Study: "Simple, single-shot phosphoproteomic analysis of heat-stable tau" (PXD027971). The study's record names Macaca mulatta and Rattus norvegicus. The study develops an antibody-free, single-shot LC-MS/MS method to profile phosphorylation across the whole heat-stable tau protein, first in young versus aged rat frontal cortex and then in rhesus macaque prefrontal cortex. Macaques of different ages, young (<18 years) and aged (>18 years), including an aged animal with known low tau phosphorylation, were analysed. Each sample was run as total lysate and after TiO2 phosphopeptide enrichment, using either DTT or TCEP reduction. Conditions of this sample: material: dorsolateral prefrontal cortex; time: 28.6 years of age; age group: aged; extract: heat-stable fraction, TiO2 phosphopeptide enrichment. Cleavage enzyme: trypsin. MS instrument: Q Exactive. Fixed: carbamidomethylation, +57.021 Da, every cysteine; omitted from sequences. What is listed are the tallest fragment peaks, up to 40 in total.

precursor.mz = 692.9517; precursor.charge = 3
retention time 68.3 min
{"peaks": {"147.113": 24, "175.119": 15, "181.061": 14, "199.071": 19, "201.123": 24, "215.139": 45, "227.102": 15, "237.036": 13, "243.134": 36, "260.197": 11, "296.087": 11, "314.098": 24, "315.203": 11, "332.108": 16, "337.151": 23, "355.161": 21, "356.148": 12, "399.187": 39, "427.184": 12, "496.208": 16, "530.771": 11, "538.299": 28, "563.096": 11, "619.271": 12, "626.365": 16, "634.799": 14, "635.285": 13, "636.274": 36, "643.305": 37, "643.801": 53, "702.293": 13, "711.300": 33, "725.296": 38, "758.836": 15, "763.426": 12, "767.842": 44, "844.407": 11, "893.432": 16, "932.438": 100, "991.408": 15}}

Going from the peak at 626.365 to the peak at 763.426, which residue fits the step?
It works out to 137.061, which fits histidine (H) (residue mass 137.059).

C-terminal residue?
K = lysine.

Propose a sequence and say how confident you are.
ESDILS[+79.9663]DEDDDHHQTLK
Confidence: secure
Close rivals: none

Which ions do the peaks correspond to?
- y1, 147.113
- b2-H2O, 199.071
- y2, 260.197
- b3-H2O, 314.098
- b3, 332.108
- b4-H2O, 427.184
- y10 2+, 619.271
- y5, 626.365
- y12-H3PO4 2+, 711.300
- y6, 763.426
- y13-H3PO4 2+, 767.842

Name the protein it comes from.
TIAM Rac1 associated GEF 2 (EGK_15234, G7MQ27, Macaca mulatta), residues 1588 to 1604; number of other genes with the same peptide: 1.